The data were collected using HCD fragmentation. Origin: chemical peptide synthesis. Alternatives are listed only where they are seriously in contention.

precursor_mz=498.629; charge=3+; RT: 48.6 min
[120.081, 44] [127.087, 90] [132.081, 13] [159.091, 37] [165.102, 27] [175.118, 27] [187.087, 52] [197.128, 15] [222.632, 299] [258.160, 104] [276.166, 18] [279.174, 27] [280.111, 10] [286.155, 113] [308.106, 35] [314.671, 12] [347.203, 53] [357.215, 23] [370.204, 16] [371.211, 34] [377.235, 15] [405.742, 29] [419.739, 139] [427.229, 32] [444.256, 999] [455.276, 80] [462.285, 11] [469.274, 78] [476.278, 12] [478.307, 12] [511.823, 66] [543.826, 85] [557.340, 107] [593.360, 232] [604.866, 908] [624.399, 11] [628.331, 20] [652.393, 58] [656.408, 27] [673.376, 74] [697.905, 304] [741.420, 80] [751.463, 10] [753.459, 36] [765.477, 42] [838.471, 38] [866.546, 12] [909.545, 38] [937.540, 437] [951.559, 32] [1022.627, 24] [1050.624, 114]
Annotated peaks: y1 (175.118); y2 (276.166); y3 (347.203); y4 (444.256); y4²⁺ (222.632); y5 (557.340); y5²⁺ (279.174); y6 (656.408); y7 (753.459); y7²⁺ (377.235); y8 (866.546); y9²⁺ (511.823); y10²⁺ (604.866); y11²⁺ (697.905); b2 (286.155); b4 (628.331); b4²⁺ (314.671); b5 (741.420); b5²⁺ (371.211); b6 (838.471); b6²⁺ (419.739); b7 (937.540); b7²⁺ (469.274); b8 (1050.624); y3-H2O²⁺ (165.102); y4-NH3 (427.229); a2 (258.160); a7 (909.545); a8 (1022.627); PV internal (197.128); imm W (159.091)
Proposed peptides:
#1 VWWRLPVIPATR, probability 0.99
PTMs: none; Theoretical neutral mass: 1492.8667 Da; Backbone bonds with an ion: 11 of 11; Order not fixed by the main ion series: none